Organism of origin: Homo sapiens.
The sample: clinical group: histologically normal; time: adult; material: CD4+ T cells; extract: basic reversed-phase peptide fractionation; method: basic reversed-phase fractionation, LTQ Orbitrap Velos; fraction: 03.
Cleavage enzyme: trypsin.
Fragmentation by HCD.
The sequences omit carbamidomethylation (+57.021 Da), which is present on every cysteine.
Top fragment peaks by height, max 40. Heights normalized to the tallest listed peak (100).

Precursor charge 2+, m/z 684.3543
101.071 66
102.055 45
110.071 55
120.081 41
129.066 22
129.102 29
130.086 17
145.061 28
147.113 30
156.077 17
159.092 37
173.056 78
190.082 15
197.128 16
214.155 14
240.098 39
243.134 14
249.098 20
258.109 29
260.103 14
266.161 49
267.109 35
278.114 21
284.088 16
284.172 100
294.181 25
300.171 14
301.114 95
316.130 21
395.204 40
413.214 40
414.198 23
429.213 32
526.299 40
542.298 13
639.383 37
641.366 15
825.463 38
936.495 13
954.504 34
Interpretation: [+43.0058]-EQIEWLIEHK, very strong, 99%
Calculated mass: 1366.6881 Da
Precursor error: +4.3 ppm
Matched intensity: 80%
Bond coverage: 9 of 9
Protein match: Cullin-5 (CUL5, Q93034)
Residues whose order the peaks leave open: none
Fragment annotation: 101.071 Imm-Q; 102.055 Imm-E; 110.071 Imm-H; 129.102 y(1)-H2O; 130.086 y(1)-NH3; 145.061 a(1); 147.113 y(1); 159.092 Imm-W; 173.056 b(1); 243.134 int IE; 249.098 int EH-H2O; 266.161 y(2)-H2O; 267.109 int EH; 284.088 b(2)-NH3; 284.172 y(2); 300.171 int WL; 301.114 b(2); 316.130 int EW; 395.204 y(3)-H2O; 413.214 y(3); 414.198 b(3); 429.213 int IEW; 526.299 y(4); 542.298 int IEWL; 639.383 y(5); 825.463 y(6); 936.495 y(7)-H2O; 954.504 y(7)